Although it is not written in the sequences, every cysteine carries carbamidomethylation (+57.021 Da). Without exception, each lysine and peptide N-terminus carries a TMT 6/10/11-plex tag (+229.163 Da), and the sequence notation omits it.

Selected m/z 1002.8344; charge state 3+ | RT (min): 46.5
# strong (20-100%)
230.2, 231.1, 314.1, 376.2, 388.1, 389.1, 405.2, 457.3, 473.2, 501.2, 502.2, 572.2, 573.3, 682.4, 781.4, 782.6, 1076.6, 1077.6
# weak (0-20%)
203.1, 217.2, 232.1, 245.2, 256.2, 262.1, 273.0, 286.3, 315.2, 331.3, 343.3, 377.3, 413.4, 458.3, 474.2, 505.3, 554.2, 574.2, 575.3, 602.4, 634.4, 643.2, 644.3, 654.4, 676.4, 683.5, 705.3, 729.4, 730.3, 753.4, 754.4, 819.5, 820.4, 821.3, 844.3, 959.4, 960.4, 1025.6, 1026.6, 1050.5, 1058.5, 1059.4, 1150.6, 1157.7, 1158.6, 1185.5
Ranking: {"LNPQVPFCVAVTCSQPCNAEEK": "confident, 99%"}
Calculated monoisotopic mass: 3005.4815 Da
Error: -0.0 ppm
Intensity explained: 36%
Bond coverage: 12 of 21
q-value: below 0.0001
Source protein: Mucin-13 (Muc13, P19467)
Annotation: [(343.3, "b1"), (376.2, "y1"), (457.3, "b2"), (458.3, "b2 13C"), (505.3, "y2"), (634.4, "y3"), (654.4, "a4"), (682.4, "b4"), (683.5, "b4 13C"), (705.3, "y4"), (781.4, "b5"), (782.6, "b5 13C"), (819.5, "y5"), (1025.6, "b7"), (1058.5, "y7-H2O"), (1076.6, "y7"), (1077.6, "y7 13C"), (1157.7, "a8"), (1185.5, "b8")]

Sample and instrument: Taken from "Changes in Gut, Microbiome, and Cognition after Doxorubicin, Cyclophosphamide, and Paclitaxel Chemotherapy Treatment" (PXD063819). The sample was prepared from Mus musculus. Mice were treated with chemotherapy (doxorubicin, cyclophosphamide and paclitaxel) to relate intestinal inflammation, gut microbiome changes and cognitive changes. Proteins were quantified in one TMT multiplex combining treated and control samples, split into basic-pH super-fractions. Proteolytic enzyme: trypsin. The spectra were recorded on Orbitrap Eclipse. Low-resolution MS/MS; allow 0.5 m/z on fragment masses.